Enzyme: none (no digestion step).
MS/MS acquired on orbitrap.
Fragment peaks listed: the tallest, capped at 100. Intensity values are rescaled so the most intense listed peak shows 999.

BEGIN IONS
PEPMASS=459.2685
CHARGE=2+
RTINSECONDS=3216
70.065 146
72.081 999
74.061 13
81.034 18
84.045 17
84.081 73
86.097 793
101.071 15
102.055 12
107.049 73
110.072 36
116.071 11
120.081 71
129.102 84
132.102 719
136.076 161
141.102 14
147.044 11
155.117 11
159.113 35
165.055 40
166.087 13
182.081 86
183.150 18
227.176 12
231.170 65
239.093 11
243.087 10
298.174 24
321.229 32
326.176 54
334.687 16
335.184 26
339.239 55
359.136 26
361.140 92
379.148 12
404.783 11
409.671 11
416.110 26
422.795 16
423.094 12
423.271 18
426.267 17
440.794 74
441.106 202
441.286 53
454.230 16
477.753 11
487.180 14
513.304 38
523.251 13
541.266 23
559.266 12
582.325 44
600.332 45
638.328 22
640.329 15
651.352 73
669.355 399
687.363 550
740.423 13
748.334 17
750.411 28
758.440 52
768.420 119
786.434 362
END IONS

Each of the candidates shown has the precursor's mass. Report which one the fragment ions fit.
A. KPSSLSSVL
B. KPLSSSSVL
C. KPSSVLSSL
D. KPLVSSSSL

Choice B, KPLSSSSVL.

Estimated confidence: 0.99
Fragment ions: imm P (70.065), imm V (72.081), imm K-NH3 (84.081), imm L/I (86.097), y1 (132.102), y2 (231.170), int PLS (298.174), b3-H2O (321.229), b7-H2O²⁺ (335.184), b3 (339.239), b4 (426.267), b5 (513.304), b6-H2O (582.325), b6 (600.332), b7-H2O (669.355), b7 (687.363), a8 (758.440), b8-H2O (768.420), b8 (786.434)